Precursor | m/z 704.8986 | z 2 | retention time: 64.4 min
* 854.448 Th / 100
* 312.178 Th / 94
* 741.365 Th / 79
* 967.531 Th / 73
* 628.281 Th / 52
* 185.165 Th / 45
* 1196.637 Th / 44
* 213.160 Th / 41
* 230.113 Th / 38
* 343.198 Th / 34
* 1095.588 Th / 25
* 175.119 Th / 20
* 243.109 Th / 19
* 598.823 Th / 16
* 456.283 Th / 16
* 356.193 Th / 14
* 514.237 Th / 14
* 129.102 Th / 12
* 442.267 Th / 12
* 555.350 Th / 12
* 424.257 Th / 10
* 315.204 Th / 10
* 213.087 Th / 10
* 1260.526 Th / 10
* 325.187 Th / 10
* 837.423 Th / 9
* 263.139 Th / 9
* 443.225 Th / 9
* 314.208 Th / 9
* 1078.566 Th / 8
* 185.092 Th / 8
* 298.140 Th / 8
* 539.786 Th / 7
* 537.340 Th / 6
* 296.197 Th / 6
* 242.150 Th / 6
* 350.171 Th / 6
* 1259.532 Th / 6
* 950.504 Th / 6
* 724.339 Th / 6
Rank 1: VLTQLLLNSDHR (confident, 99%)
Chemical formula: C61H105N19O19
Theoretical neutral mass: 1407.7834 Da
Precursor mass error: -0.5 ppm
Cleavages seen: 9 of 11
From protein: Protein odr-4 homolog (ODR4, Q5SWX8)
Observed mass: 1407.783 Da
Order taken from the database: V1-L2, S9-D10
Matched peaks: 854.448 y7; 312.178 y2; 741.365 y6; 967.531 y8; 628.281 y5; 185.165 a2; 1196.637 y10; 213.160 b2; 230.113 TQ internal; 343.198 LTQ internal; 1095.588 y9; 175.119 y1; 598.823 y10++; 456.283 LTQL internal; 514.237 y4; 442.267 b4; 555.350 b5; 424.257 b4-H2O; 325.187 LTQ-H2O internal; 837.423 y7-NH3; 314.208 b3; 1078.566 y9-NH3; 539.786 y9-NH3++; 537.340 b5-H2O; 296.197 b3-H2O; 242.150 QL internal; 950.504 y8-NH3; 724.339 y6-NH3

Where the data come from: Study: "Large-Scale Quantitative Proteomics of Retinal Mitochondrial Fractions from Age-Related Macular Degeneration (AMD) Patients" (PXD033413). The sample was sourced from Homo sapiens. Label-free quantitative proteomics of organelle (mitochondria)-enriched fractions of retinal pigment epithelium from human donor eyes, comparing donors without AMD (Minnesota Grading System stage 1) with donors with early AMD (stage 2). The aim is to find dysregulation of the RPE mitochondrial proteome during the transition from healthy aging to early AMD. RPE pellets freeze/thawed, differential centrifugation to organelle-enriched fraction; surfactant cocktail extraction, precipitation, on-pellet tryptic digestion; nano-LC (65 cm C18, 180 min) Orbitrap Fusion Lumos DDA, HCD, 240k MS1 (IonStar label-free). Conditions of this sample: material: retinal pigment epithelium, organelle-enriched fraction; clinical group: no AMD (Minnesota Grading System stage 1). enzyme=trypsin. Instrument | Orbitrap Fusion Lumos.